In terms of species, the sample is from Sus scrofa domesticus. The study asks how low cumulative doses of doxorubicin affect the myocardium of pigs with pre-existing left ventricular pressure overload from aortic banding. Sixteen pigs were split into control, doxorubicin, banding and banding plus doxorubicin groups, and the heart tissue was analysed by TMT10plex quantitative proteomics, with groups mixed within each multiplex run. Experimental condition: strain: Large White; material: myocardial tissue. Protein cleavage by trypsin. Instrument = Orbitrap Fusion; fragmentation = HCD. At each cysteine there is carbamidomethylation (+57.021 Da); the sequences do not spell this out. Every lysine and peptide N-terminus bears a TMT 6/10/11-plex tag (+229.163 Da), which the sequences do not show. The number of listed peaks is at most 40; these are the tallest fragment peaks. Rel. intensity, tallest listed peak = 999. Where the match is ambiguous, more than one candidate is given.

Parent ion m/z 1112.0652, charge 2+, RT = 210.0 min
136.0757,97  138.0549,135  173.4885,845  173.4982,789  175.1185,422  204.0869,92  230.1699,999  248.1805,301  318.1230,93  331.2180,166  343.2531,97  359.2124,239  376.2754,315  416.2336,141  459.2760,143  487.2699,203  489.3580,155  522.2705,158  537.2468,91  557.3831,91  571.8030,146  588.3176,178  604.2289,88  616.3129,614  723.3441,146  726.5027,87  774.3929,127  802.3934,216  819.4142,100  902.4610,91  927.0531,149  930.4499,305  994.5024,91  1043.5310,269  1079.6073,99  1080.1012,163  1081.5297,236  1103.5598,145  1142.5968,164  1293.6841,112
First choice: EGAEWQLVSSAISVTTCR [99%]
Theoretical neutral mass: 2222.1204 Da | Backbone bonds with an ion: 12 of 17 | Residues the ladder does not order: S10-I12, S13-V14, T15-C17
Fragment annotation: 230.1699 cleaved tag; 616.3129 b4+; 175.1185 y1+; 930.4499 b6+; 1043.5310 b7+; 359.2124 b1+; 1081.5297 y10+; 802.3934 b5+; 487.2699 b3+; 588.3176 a4+; 331.2180 a1+; 1142.5968 b8+; 723.3441 y6+; 1103.5598 p-NH3++; 459.2760 a3+; 416.2336 b2+; 774.3929 a5+; 1293.6841 y12+; 318.1230 y2-NH3+; 537.2468 y4+; 902.4610 a6+; 994.5024 y9+